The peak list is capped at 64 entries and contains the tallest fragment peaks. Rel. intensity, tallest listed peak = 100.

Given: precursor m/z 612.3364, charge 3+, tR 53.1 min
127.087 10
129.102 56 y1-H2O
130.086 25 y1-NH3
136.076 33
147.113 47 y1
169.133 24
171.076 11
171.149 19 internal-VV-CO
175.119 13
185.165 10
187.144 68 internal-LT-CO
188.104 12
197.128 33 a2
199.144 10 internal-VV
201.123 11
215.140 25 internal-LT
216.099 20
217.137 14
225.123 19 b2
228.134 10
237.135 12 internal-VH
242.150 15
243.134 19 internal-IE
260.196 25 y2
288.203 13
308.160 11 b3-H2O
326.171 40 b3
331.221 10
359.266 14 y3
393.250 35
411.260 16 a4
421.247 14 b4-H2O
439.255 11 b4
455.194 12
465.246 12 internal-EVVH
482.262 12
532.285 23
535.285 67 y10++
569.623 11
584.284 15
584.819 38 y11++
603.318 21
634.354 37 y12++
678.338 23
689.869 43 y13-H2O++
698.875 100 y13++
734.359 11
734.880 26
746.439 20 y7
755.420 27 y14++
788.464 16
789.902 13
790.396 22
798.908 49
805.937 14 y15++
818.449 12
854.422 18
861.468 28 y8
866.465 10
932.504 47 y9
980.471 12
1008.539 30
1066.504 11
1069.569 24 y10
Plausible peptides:
1. (pyro)-QLTIEVVHADGSKDVIK 0.99
Modifications: cyclisation to pyroglutamate on the N-terminus; Theoretical neutral mass: 1833.9836 Da; Error: +2.0 ppm; Share of listed intensity explained: 61%; Bond coverage: 12 of 16; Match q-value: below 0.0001

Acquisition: Source species: Maribacter sp. MAR_2009_72. The sample: strain: MAR_2009_72 (DSM 29384); material: cells; medium: HaHa_100V with 0.3 g/L casamino acids; treatment: galactose; dose: 2 g/L; time: harvest at OD600 0.25. Enzyme used for proteolysis: trypsin. Fragmentation was carried out by HCD, with Q Exactive HF as the instrument.